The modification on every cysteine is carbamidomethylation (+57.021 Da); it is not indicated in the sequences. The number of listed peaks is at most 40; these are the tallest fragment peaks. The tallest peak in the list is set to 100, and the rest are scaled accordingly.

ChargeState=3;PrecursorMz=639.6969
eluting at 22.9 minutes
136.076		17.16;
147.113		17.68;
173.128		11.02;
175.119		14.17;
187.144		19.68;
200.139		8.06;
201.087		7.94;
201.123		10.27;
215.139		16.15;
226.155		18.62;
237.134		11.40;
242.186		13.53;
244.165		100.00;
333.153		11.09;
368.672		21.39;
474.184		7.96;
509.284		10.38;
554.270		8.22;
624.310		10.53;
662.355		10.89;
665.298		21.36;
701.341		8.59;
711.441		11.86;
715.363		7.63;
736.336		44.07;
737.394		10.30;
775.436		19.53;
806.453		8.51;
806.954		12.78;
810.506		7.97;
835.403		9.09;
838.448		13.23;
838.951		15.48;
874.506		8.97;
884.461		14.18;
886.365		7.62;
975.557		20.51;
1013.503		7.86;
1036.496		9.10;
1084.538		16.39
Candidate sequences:
* IKDETGAKVTVLTM(+15.99)GLPK (probable)
Mods: oxidation on M14
Calculated mass: 1916.0652 Da
Intensity explained: 46%
Bond coverage: 8 of 17
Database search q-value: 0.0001
Species: Roseburia intestinalis
Observed mass: 1916.069 Da
Stretches of unproven order: I1-K2, D3-A7, K8-V9, T13-L16
What each peak is: y1 at 147.113 | y2-H2O at 226.155 | b2 at 242.186 | y2 at 244.165 | y6 at 662.355 | y7-CH4SO at 711.441 | b7 at 715.363 | y7 at 775.436 | y16-CH4SO^2 at 806.453 | y16-CH4SO^2 M+1 at 806.954 | y8-CH4SO at 810.506 | y16^2 at 838.448 | y16^2 M+1 at 838.951 | y8 at 874.506 | y9 at 975.557

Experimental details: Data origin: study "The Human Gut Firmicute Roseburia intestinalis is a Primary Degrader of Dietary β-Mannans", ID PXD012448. The sample analysed here came from Roseburia intestinalis L1-82. Recorded for this sample: strain: L1-82; genome: PRJNA30005; medium: YCFA with 0.5% glucose; time: mid-exponential phase. The digest was prepared with trypsin. Instrument: Q Exactive; fragmentation: HCD.